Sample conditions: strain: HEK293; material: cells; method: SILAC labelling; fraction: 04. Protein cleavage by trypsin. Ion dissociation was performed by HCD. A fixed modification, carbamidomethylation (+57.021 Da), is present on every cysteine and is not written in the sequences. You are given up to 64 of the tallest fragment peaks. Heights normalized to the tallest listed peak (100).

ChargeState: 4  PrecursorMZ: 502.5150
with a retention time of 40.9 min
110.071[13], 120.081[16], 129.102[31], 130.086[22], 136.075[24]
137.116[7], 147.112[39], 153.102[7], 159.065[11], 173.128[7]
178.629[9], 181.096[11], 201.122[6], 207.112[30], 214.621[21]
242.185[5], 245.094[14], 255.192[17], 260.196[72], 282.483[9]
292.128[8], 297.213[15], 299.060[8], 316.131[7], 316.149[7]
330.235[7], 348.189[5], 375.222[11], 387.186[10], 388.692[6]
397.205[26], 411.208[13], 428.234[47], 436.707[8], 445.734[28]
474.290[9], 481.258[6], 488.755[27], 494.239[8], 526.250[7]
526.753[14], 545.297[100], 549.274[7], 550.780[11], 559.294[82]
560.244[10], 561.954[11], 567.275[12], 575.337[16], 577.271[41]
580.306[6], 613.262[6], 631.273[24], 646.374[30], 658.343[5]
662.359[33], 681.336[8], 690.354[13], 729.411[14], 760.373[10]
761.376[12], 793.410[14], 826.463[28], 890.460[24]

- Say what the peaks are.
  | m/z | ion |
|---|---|
| 147.112 | y1+ |
| 260.196 | y2+ |
| 375.222 | y3+ |
| 474.290 | y4+ |
| 575.337 | y5+ |
| 646.374 | y6+ |
| 428.234 | b3+ |
| 214.621 | b3++ |
| 793.410 | b7+ |
| 397.205 | b7++ |
| 890.460 | b8+ |
| 445.734 | b8++ |
| 559.294 | b10++ |
| 681.336 | b12++ |
| 129.102 | y1-H2O+ |
| 130.086 | y1-NH3+ |
| 242.185 | y2-H2O+ |
| 729.411 | y7-CH4SO+ |
| 826.463 | y8-CH4SO+ |
| 411.208 | b3-NH3+ |
| 388.692 | b7-NH3++ |
| 494.239 | b9-NH3++ |
| 550.780 | b10-NH3++ |
| 173.128 | internal TV-CO |
| 201.122 | internal TV |
| 245.094 | internal PM(ox) |
| 316.131 | internal PM(ox)A |
| 316.149 | internal TVD |
| 387.186 | internal ATVD |
| 577.271 | internal PPNGPN |
| 631.273 | internal PM(ox)ATVD |

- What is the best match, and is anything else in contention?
  RRDPPNGPNLPM(ox)ATVDIK
Assignment confidence: 99%

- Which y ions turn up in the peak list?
  y1, y2, y3, y4, y5 and y6.

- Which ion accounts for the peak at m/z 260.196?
  At m/z 260.196 the ion is y2+, which denotes the last 2 residues (IK), charge 1+.

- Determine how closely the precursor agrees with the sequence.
  Calculated m/z: 502.5165; error: -2.9 ppm.

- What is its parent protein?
  Actin nucleation-promoting factor WASL (WASL, O00401), residues 148 to 165.